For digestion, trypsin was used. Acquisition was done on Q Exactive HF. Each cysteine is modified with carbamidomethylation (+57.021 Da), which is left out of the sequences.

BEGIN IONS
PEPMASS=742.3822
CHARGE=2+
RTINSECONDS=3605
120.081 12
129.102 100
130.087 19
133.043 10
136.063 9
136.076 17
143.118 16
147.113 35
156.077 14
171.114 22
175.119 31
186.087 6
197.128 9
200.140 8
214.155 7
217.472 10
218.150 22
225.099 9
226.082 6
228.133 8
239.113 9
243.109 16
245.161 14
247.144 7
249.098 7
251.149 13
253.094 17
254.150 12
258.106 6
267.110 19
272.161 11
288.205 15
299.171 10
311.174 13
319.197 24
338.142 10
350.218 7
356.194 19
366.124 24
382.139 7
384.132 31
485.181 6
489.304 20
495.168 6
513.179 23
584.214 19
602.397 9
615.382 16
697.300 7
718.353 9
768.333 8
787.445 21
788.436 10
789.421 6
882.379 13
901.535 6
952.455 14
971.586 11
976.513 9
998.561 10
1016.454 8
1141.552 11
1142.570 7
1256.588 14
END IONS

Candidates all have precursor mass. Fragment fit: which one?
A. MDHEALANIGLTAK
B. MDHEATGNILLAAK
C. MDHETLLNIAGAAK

Best fit: A

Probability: 0.99
Annotated peaks: 147.11 y1, 218.15 y2, 319.20 y3, 489.30 y5, 602.40 y6, 971.59 y10, 384.13 b3, 513.18 b4, 584.21 b5, 697.30 b6, 768.33 b7, 882.38 b8, 129.10 y1-H2O, 130.09 y1-NH3, 200.14 y2-H2O, 366.12 b3-H2O, 495.17 b4-H2O, 485.18 a4, 254.15 int. GLT-H2O, 272.16 int. GLT, 299.17 int. LAN, 356.19 int. ANIG, 382.14 int. DHE